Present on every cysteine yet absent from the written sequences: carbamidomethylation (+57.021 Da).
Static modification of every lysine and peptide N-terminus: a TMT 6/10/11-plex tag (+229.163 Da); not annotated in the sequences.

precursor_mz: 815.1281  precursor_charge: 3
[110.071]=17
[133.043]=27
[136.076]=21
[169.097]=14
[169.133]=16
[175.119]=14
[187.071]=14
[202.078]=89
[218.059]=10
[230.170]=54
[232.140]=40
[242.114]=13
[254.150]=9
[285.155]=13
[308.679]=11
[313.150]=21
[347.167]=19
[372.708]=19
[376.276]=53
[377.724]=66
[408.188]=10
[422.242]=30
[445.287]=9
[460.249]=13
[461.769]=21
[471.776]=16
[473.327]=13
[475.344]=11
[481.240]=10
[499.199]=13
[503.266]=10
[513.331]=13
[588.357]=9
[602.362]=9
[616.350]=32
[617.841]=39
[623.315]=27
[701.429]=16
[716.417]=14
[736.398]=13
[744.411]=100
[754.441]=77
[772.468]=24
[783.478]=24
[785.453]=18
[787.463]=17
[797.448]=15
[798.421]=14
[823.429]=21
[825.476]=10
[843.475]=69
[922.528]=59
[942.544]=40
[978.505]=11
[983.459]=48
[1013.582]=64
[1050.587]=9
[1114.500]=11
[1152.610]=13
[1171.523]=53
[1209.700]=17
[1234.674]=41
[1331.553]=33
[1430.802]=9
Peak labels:
376.28 → y1
513.33 → y2
754.44 → y5
377.72 → y5^2+
825.48 → y6
922.53 → y7
461.77 → y7^2+
1050.59 → y9
1234.67 → y11
617.84 → y11^2+
1430.80 → y13
503.27 → b3
616.35 → b4
744.41 → b5
843.48 → b6
942.54 → b7
1013.58 → b8
1209.70 → b10
588.36 → a4
716.42 → a5
169.10 → int(AP)
242.11 → int(PSG)
313.15 → int(PSGA)
481.24 → int(PSGAPA)
110.07 → immonium H
230.17 → tag ion
Candidates: {"DTGIQVVAPVPSGAPAPGSHK": "very high, 99%"}
Mods: only the fixed ones | Molecular formula: C103[13C]8H181N27[15N]2O32 | Monoisotopic mass: 2442.3637 Da | Precursor error: -0.5 ppm | Explained intensity: 53% | Backbone bonds with an ion: 13 of 20 | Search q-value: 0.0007 | Source protein: oxoglutarate dehydrogenase (succinyl-transferring) (EU348_07545, A0A411DKZ5) | Position in protein: 891-911 | Precursor neutral mass: 2442.362 Da

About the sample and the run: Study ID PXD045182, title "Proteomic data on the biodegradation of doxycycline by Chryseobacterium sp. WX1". Organism(s): Chryseobacterium sp. P567. Conditions of this sample: strain: WX1; material: cells; time: 24 h; medium: doxycycline degradation medium. Enzyme used for proteolysis: trypsin. Precursors were fragmented using HCD; instrument: Orbitrap Exploris 480.